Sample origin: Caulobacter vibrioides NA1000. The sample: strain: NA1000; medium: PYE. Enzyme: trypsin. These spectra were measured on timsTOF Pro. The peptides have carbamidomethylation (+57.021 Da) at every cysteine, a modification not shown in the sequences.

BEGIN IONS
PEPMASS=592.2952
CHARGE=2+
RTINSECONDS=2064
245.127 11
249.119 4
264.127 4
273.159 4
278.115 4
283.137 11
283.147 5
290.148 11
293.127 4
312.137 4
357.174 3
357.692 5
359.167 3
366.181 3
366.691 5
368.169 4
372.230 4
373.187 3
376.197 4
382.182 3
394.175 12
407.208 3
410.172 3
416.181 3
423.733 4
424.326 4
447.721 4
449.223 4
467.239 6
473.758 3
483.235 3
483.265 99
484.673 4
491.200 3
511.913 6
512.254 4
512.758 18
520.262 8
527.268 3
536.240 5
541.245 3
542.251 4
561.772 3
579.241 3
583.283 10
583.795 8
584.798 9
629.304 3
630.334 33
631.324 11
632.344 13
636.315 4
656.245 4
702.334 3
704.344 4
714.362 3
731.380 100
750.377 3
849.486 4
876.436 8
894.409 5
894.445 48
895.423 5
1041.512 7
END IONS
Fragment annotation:
int(FP) 245.13
b3 290.15
int(FPN) 359.17
y7++ 447.72
y4 483.27
y8-H2O++ 512.25
y5 630.33
y6 731.38
y7-H2O 876.44
b8-H2O 894.41
y7 894.45
y8 1041.51
Peptide: AAFYTFPNPR
ID confidence: 99%
Mods: none; Chemical formula: C57H78N14O14; Precursor mass error: -5.4 ppm; Intensity explained: 56%; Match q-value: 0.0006; Taxon: Caulobacter vibrioides; Neutral mass: 1182.576 Da; Order not shown by the fragments: P7-R10